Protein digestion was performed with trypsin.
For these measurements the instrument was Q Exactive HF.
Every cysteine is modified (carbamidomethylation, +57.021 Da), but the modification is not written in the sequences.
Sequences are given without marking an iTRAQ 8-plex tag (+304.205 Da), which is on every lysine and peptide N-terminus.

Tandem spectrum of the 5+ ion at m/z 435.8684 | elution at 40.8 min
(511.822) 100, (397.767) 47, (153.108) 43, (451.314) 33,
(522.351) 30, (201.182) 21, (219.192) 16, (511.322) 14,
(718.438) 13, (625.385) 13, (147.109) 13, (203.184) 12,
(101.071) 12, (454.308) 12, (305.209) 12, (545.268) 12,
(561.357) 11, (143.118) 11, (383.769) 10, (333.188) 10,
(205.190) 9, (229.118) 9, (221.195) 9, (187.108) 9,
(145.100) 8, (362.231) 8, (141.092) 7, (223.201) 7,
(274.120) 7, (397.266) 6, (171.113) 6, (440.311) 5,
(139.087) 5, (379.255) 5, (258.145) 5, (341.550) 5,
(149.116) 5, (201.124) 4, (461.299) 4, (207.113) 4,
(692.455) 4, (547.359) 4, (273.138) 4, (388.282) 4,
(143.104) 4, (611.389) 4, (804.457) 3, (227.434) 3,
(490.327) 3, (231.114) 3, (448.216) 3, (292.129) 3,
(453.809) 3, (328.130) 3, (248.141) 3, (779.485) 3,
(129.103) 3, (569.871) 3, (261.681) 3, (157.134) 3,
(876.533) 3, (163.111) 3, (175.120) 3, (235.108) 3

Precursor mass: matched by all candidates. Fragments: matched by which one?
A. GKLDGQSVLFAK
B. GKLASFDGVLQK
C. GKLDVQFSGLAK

The answer is C, GKLDVQFSGLAK. Series b and y, matched ions: 7 for A, 5 for B and 11 for C.

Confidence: 99%
Annotated peaks: b4++ 511.822 | b2++ 397.767 | y1+ 451.314 | y2+ 522.351 | b6++ 625.385 | imm Q 101.071 | b3++ 454.308 | intact tag 305.209 | b5++ 561.357 | GL-CO internal 143.118 | LD internal 229.118 | b1+ 362.231 | GL internal 171.113 | SGL internal 258.145 | y4+ 692.455 | FSG internal 292.129 | y5+ 779.485 | y2++ 261.681